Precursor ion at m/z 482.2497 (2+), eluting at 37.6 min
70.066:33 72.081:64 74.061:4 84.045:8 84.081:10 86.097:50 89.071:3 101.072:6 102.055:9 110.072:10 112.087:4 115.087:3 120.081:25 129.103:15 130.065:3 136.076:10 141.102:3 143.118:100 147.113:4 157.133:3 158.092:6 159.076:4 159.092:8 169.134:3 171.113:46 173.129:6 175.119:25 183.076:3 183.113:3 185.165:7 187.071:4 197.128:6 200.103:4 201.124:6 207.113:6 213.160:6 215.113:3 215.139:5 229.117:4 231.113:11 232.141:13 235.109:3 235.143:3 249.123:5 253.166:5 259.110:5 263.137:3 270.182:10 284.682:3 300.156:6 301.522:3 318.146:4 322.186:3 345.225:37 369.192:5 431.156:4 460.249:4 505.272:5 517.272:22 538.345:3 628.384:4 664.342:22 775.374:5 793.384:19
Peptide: AVEFGDIGR, probability 99%
PTMs: none
Chemical formula: C42H66N12O14
Monoisotopic mass: 962.4821 Da
Observed mass: 962.485 Da
Order taken from the database: A1-V2
Fragment matches: {"V immonium": 72.081, "E-H2O immonium": 84.045, "L/I immonium": 86.097, "E immonium": 102.055, "R-NH3 immonium": 112.087, "F immonium": 120.081, "a2": 143.118, "y1-NH3": 158.092, "b2": 171.113, "y1": 175.119, "VE-CO internal": 201.124, "y2-NH3": 215.113, "VE internal": 229.117, "y2": 232.141, "b3": 300.156, "y3": 345.225, "y4": 460.249, "y5": 517.272, "y6": 664.342, "y7-H2O": 775.374, "y7": 793.384}

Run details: organism=Streptomyces peucetius subsp. caesius. Digest: trypsin. Tandem mass spectra were obtained on Q Exactive HF by means of HCD fragmentation.